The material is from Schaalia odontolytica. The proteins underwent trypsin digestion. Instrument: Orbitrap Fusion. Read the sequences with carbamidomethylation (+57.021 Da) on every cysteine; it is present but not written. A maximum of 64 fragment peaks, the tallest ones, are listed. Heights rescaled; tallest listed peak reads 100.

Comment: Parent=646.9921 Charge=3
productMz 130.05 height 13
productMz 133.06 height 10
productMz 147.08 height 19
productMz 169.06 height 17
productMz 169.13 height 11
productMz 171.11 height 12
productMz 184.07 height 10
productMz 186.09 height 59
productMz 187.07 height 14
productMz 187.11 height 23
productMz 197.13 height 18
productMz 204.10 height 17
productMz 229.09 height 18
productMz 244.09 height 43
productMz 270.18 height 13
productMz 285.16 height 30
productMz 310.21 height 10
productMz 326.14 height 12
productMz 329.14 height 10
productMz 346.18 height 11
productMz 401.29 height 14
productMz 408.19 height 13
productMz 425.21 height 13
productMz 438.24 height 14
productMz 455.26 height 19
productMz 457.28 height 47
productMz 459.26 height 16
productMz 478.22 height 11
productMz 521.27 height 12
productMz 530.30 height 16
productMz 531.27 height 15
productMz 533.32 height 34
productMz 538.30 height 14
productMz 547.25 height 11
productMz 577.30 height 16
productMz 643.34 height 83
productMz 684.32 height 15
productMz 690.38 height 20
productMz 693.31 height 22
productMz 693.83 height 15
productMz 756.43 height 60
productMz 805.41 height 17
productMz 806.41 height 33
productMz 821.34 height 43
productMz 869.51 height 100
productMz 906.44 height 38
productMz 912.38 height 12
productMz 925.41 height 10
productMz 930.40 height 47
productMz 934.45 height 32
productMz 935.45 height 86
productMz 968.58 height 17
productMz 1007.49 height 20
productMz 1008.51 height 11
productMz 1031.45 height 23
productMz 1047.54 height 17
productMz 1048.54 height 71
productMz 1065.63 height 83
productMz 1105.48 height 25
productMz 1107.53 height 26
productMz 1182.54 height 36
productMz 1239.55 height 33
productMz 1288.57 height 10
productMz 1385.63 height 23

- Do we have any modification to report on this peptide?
  No.

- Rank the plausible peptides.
  GQVVAVPGSITPHTDFEGQ
Match confidence: confident, 99%

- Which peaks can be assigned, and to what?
  130.05: y1-NH3, 147.08: y1, 169.06: b2-NH3, 186.09: b2, 187.07: y2-NH3, 204.10: y2, 270.18: internal VVA, 285.16: b3, 438.24: b5-NH3, 455.26: b5, 684.32: y13-H2O++, 693.31: y13++, 912.38: y8-H2O, 930.40: y8, 1031.45: y9, 1288.57: y12, 1385.63: y13

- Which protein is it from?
  Elongation factor Tu (tuf, A0A0V8RY98), residues 291 to 309.